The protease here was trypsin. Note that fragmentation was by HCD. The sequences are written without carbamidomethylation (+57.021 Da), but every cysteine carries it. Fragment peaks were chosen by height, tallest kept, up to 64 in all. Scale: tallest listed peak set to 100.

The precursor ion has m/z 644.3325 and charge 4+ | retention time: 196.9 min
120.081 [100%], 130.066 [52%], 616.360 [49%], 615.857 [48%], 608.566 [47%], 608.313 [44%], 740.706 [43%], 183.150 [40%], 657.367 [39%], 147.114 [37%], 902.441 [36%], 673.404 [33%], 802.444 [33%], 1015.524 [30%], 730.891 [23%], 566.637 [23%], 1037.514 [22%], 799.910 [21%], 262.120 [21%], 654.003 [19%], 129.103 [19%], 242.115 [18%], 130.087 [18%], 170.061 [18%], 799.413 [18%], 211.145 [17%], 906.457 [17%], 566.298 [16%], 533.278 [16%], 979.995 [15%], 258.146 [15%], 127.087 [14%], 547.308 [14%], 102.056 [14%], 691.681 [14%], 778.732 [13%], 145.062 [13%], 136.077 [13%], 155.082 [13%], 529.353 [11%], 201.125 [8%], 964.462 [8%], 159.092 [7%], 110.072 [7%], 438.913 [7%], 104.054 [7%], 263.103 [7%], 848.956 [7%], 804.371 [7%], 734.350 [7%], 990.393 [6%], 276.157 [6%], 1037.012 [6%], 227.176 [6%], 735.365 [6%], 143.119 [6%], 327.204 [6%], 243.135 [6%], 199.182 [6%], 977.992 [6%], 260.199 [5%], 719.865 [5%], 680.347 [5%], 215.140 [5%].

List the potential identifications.
SGPLFNFDVHDDVRLLSDATVEK
Match confidence: confident, 99%

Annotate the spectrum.
y1: 147.114
y2: 276.157
y5: 547.308
y11(2+): 615.857
y13(2+): 730.891
y14(2+): 799.413
y14(3+): 533.278
y15(2+): 848.956
y15(3+): 566.298
y16(2+): 906.457
y17(2+): 979.995
y18(2+): 1037.012
y18(3+): 691.681
y19(3+): 740.706
y21(4+): 608.313
b2: 145.062
b3: 242.115
y1-H2O: 129.103
y1-NH3: 130.087
y2-H2O: 258.146
y2-NH3(2+): 130.066
internal GP-CO: 127.087
internal GP: 155.082
internal PL-CO: 183.150
internal LL-CO: 199.182
internal LS: 201.125
internal PL: 211.145
internal LL: 227.176
internal FN: 262.120
internal FD: 263.103
internal PLFNFD: 734.350
imm. E: 102.056
imm. H: 110.072
imm. F: 120.081
y15(3+) isotope: 566.637
y21(4+) isotope: 608.566
y11(2+) isotope: 616.360
y14(2+) isotope: 799.910